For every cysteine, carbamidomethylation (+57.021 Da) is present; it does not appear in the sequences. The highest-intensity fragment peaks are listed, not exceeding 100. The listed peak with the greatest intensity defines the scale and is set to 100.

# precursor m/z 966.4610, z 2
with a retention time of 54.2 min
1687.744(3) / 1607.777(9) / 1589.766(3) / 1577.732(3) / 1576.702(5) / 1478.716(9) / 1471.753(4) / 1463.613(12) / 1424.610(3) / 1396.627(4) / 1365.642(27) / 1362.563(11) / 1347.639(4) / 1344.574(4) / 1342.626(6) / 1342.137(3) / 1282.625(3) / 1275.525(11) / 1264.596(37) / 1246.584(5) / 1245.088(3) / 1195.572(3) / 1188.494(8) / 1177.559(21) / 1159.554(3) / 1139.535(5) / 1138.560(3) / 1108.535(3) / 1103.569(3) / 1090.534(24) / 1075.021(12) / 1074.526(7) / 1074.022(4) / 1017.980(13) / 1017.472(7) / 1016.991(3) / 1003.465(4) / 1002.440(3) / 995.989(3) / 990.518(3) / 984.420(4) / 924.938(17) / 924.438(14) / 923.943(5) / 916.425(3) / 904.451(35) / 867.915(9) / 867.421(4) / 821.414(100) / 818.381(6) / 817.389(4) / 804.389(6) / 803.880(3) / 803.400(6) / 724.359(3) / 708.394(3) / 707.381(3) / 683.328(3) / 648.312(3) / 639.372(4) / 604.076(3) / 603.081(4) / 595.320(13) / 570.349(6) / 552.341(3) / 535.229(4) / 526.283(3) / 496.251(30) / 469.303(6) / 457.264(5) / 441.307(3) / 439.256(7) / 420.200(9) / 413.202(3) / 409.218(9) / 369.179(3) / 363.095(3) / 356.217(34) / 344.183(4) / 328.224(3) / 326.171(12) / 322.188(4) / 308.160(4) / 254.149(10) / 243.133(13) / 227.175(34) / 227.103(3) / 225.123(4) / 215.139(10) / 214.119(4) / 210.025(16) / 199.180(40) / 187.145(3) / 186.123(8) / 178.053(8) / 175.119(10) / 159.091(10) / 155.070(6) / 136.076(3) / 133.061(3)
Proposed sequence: LIELTSSWT(+79.97)PEVSSFR
Match confidence: confident
Calculated mass: 1930.9078 Da
Intensity explained: 68%
Bond coverage: 14 of 15
Marked peaks: 821.414 [y7] | 199.180 [a2] | 1264.596 [y11-H3PO4] | 904.451 [y8-H3PO4] | 356.217 [b3] | 227.175 [b2] | 496.251 [y4] | 1365.642 [y12-H3PO4] | 1090.534 [y9-H3PO4] | 1177.559 [y10-H3PO4] | 243.133 [internal IE] | 595.320 [y5] | 326.171 [internal PEV] | 1463.613 [y12] | 1275.525 [y10] | 1362.563 [y11] | 159.091 [immonium W] | 215.139 [internal LT] | 175.119 [y1] | 1478.716 [y13-H3PO4] | 409.218 [y3] | 1607.777 [y14-H3PO4] | 1188.494 [y9] | 804.389 [y7-NH3] | 803.400 [y7-H2O] | 570.349 [b5] | 469.303 [b4] | 1576.702 [y13] | 457.264 [internal IELT] | 225.123 [internal IE-H2O] | 639.372 [b6-H2O] | 1344.574 [y11-H2O] | 984.420 [y8-H2O] | 322.188 [y2] | 308.160 [internal PEV-H2O] | 344.183 [internal ELT] | 441.307 [a4] | 227.103 [internal PE] | 187.145 [internal LT-CO] | 328.224 [a3] | 413.202 [internal PEVS] | 1002.440 [y8] | 724.359 [y6] | 1687.744 [y14-H2O] | 683.328 [y12-H3PO4++] | 552.341 [b5-H2O]

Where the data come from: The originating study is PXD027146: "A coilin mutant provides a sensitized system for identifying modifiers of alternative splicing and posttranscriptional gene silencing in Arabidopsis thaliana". The biological source of the sample is Arabidopsis thaliana. The sample: strain: Col-0; material: seedlings; time: 2 weeks old. Peptides were produced with trypsin as the protease. Run on Q Exactive, fragmented with HCD.